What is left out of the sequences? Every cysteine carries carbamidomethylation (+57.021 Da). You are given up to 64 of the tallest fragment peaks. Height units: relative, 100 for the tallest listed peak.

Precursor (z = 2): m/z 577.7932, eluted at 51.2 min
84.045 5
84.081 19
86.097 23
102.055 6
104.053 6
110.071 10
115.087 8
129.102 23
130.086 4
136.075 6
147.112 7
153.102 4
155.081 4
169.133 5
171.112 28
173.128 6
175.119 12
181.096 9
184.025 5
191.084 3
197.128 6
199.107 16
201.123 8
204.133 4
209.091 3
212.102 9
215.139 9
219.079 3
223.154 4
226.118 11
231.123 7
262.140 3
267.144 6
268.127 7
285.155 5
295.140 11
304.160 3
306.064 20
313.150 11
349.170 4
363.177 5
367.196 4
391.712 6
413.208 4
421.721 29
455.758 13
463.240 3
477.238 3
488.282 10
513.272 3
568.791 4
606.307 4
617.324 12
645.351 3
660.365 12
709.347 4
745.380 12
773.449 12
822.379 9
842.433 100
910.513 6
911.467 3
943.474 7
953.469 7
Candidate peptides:
1. GGPTPQEAIQ(deam)R	0.99
Calculated mass: 1153.5728 Da
Explained intensity: 54%
Bond coverage: 7 of 10
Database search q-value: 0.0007
Measured neutral mass: 1153.572 Da
Ions assigned:
84.045 5 imm E-H2O
84.081 19 unassigned
86.097 23 imm L/I
102.055 6 imm E
104.053 6 unassigned
110.071 10 unassigned
115.087 8 unassigned
129.102 23 unassigned
130.086 4 unassigned
136.075 6 unassigned
147.112 7 unassigned
153.102 4 unassigned
155.081 4 int. GP
169.133 5 unassigned
171.112 28 int. PT-CO
173.128 6 unassigned
175.119 12 y1
181.096 9 int. PT-H2O
184.025 5 unassigned
191.084 3 unassigned
197.128 6 unassigned
199.107 16 int. PT
201.123 8 unassigned
204.133 4 unassigned
209.091 3 unassigned
212.102 9 b3
215.139 9 unassigned
219.079 3 unassigned
223.154 4 unassigned
226.118 11 int. PQ
231.123 7 unassigned
262.140 3 unassigned
267.144 6 unassigned
268.127 7 unassigned
285.155 5 a4
295.140 11 b4-H2O
304.160 3 y2
306.064 20 unassigned
313.150 11 b4
349.170 4 unassigned
363.177 5 unassigned
367.196 4 unassigned
391.712 6 unassigned
413.208 4 y7-NH3++
421.721 29 y7++
455.758 13 unassigned
463.240 3 y8-H2O++
477.238 3 unassigned
488.282 10 y4
513.272 3 unassigned
568.791 4 parent-H2O++
606.307 4 unassigned
617.324 12 y5
645.351 3 unassigned
660.365 12 unassigned
709.347 4 unassigned
745.380 12 y6
773.449 12 unassigned
822.379 9 unassigned
842.433 100 y7
910.513 6 unassigned
911.467 3 unassigned
943.474 7 y8
953.469 7 unassigned

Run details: Organisms in this study: Macaca mulatta and Rattus norvegicus. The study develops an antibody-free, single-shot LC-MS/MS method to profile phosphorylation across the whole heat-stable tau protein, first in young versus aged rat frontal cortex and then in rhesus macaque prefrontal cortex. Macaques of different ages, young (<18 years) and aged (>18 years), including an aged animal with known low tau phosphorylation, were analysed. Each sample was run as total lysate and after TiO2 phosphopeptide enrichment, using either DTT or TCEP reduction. Sample conditions: material: dorsolateral prefrontal cortex; time: 15.5 years of age; age group: young; extract: heat-stable fraction, total lysate (unenriched). The protein sample was treated with trypsin for digestion. The data come from Q Exactive.